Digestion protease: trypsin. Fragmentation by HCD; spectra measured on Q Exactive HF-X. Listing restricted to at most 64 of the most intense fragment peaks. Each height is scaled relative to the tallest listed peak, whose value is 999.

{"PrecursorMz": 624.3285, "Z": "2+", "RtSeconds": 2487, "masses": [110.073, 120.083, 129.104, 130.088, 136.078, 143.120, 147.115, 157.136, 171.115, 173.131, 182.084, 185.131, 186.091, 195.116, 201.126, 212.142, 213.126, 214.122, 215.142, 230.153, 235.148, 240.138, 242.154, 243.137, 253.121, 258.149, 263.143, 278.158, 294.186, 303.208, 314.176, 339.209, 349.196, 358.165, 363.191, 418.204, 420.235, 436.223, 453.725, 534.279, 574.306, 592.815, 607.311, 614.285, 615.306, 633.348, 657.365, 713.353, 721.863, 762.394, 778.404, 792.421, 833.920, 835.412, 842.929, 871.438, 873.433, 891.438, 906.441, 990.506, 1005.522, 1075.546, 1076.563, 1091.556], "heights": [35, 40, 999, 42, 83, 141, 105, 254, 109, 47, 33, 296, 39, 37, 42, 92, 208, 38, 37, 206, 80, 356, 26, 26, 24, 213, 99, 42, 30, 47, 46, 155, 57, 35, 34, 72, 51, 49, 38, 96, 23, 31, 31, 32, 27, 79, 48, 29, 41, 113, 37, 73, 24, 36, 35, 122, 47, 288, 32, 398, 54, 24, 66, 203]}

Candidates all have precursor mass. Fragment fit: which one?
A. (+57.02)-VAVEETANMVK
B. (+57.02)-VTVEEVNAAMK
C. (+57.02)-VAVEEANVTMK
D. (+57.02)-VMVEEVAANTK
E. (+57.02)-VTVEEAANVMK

Choice B, (+57.02)-VTVEEVNAAMK.

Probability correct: 0.85
Marked peaks:
129.104: a1
130.088: y1-NH3
147.115: y1
173.131: int(TV-CO)
186.091: int(NA)
201.126: int(TV)
214.122: int(VN)
230.153: a2
240.138: b2-H2O
258.149: b2
278.158: y2
339.209: b3-H2O
349.196: y3
358.165: int(VEE)
420.235: y4
534.279: y5
615.306: b5
633.348: y6
762.394: y7
873.433: y8-H2O
891.438: y8
990.506: y9
1091.556: y10